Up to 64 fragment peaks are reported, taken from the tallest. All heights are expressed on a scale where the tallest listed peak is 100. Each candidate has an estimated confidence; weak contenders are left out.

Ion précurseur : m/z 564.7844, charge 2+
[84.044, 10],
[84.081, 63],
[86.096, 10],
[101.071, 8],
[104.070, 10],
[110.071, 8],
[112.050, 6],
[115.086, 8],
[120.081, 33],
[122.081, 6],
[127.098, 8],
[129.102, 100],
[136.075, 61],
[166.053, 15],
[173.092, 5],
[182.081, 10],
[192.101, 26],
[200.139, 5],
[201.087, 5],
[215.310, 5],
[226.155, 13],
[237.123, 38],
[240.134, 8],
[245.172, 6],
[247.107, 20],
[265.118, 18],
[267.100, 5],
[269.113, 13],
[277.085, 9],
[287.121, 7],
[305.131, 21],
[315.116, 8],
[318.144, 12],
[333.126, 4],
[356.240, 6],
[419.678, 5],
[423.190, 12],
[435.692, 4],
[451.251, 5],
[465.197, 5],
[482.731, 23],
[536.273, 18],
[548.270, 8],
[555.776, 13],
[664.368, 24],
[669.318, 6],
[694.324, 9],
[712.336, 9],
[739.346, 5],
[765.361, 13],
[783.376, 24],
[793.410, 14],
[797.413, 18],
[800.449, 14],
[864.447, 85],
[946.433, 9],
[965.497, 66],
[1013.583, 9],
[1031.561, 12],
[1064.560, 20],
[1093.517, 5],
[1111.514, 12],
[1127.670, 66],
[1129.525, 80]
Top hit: YTAEKLKEM(ox)
Conf.: 0.99
Other candidates: none found
Mods: oxidation on M9; Molecular formula: C49H81N11O17S; Precursor error: +0.9 ppm; Share of listed intensity explained: 43%; Bonds covered: 7 of 8; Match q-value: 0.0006; Source protein: SWI/SNF-related matrix-associated actin-dependent regulator of chromatin subfamily A containing DEAD/H box 1 (SMARCAD1, Q9H4L7); Protein positions: 792-800; Residues whose order the peaks leave open: K7-E8
Marked peaks:
* 84.044 = immonium E-H2O
* 84.081 = immonium K-NH3
* 86.096 = immonium L/I
* 136.075 = immonium Y
* 166.053 = y1
* 237.123 = a2
* 247.107 = b2-H2O
* 265.118 = b2
* 277.085 = y2-H2O
* 318.144 = b3-H2O
* 423.190 = y3
* 465.197 = b4
* 536.273 = y4
* 555.776 = precursor-H2O++
* 664.368 = y5
* 793.410 = y6
* 800.449 = y7-CH4SO
* 864.447 = y7
* 965.497 = y8

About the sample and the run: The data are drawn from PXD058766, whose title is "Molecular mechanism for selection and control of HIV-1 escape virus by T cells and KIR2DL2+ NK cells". Species listed for the study: Homo sapiens and Human immunodeficiency virus 1. Sample details: strain: CD4.221-C*12:02; material: B lymphoblastoid cells; treatment: HIV-1 NL4-3 infection; genotype: virus wild type; time: 3 days post infection; extract: HLA class I peptides (W6/32 immunoprecipitation); fraction: odd fraction pool. Undigested sample; no protease applied. The instrument used was Q Exactive HF.